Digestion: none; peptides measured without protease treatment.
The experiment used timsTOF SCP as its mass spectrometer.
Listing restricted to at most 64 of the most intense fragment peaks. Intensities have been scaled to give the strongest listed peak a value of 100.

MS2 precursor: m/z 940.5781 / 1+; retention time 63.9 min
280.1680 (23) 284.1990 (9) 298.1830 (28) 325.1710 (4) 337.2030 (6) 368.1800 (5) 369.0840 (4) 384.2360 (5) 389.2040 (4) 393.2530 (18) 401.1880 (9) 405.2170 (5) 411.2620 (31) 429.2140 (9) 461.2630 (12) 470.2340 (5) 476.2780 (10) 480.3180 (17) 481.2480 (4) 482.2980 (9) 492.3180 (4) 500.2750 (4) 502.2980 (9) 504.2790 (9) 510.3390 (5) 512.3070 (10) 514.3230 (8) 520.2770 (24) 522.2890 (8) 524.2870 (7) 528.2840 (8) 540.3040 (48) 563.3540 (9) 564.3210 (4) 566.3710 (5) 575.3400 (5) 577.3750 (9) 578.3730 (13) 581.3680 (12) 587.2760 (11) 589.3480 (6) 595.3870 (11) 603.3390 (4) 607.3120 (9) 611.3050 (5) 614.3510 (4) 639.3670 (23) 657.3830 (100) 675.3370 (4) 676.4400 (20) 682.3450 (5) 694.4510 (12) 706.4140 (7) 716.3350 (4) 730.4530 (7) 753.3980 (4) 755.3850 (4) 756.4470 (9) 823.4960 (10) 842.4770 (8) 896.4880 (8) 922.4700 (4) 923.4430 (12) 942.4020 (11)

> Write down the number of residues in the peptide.
It contains 9 residues.

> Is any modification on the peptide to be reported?
The answer is no.

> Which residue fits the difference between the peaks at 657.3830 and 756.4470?
Taking the difference yields 99.0640, in agreement with valine (V), residue mass 99.0684.

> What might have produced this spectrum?
1. ALVPVTIEV (0.99)

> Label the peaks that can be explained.
284.1990 is b(3); 411.2620 is internal-PVTI; 461.2630 is y(4); 480.3180 is b(5); 540.3040 is internal-PVTIE; 563.3540 is b(6)-H2O; 581.3680 is b(6); 639.3670 is y(6)-H2O; 657.3830 is y(6); 676.4400 is b(7)-H2O; 694.4510 is b(7); 756.4470 is y(7); 823.4960 is b(8)

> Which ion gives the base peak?
Ion: y(6). m/z: 657.3830. Corresponds to the last 6 residues (PVTIEV), charge 1+.

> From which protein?
Vigilin (HDLBP, Q00341), residues 969 to 977.